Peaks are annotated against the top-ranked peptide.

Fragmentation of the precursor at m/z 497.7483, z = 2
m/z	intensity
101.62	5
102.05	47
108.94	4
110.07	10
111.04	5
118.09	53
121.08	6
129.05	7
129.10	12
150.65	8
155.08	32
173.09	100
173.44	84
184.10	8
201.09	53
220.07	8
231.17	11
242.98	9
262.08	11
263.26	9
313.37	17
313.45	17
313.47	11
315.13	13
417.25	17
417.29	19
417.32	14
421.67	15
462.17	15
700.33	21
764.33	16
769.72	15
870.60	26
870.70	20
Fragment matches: y(1)+ 118.09, y(2)+ 231.17, b(2)+ 201.09, b(3)+ 315.13, b(4)+ 462.17, b(7)+ 764.33, b(7)-CH4SO+ 700.33, a(2)+ 173.09, imm E 102.05
Best hit: AENM(ox)KSSLV
How sure: 0.99
Close rivals: none
Formula: C40H71N11O16S | Error: +2.0 ppm | Bonds covered: 5 of 8 | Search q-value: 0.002 | From protein: Coiled-coil domain-containing protein 66 (CCDC66, A2RUB6) | Species: Homo sapiens

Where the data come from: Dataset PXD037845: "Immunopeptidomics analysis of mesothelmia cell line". Sample species: Homo sapiens. Digestion enzyme: none used. Recorded on Orbitrap Fusion.